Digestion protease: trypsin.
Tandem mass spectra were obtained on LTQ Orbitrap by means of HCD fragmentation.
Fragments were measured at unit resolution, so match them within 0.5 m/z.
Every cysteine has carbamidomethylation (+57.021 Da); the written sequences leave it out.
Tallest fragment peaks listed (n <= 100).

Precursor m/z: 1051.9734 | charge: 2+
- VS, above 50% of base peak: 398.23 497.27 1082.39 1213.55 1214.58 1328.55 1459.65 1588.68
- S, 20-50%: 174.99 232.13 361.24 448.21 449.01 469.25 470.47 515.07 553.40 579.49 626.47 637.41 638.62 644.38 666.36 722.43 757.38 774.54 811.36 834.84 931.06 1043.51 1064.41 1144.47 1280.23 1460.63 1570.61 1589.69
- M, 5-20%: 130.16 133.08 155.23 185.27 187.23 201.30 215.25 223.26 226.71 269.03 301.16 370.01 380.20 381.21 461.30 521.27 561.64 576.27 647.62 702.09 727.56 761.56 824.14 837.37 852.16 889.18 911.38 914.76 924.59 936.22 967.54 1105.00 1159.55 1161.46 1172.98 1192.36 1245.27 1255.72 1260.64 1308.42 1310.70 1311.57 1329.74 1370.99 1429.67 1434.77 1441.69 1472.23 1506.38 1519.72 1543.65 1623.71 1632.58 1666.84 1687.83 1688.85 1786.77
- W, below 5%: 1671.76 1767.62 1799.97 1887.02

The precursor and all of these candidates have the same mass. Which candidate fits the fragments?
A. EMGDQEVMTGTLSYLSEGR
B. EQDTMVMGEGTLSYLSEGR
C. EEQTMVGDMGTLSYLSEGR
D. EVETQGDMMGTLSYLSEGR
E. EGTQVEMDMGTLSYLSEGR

Result: E, EGTQVEMDMGTLSYLSEGR. b and y ions with a match: 8 for A, 9 for B, 10 for C, 11 for D and 16 for E.

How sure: 99%
Peak identities:
| m/z | ion |
|---|---|
| 174.99 | y1 |
| 232.13 | y2 |
| 361.24 | y3 |
| 448.21 | y4 |
| 811.36 | y7 |
| 924.59 | y8 |
| 1082.39 | y10 |
| 1213.55 | y11 |
| 1328.55 | y12 |
| 1459.65 | y13 |
| 1588.68 | y14 |
| 1687.83 | y15 |
| 515.07 | b5 |
| 644.38 | b6 |
| 1311.57 | y12-NH3 |
| 1441.69 | y13-H2O |
| 1570.61 | y14-H2O |
| 398.23 | b4-H2O |
| 497.27 | b5-H2O |
| 757.38 | b7-H2O |
| 1161.46 | b11-H2O |
| 1329.74 | y12 M+1 |
| 1460.63 | y13 M+1 |
| 1589.69 | y14 M+1 |
| 1688.85 | y15 M+1 |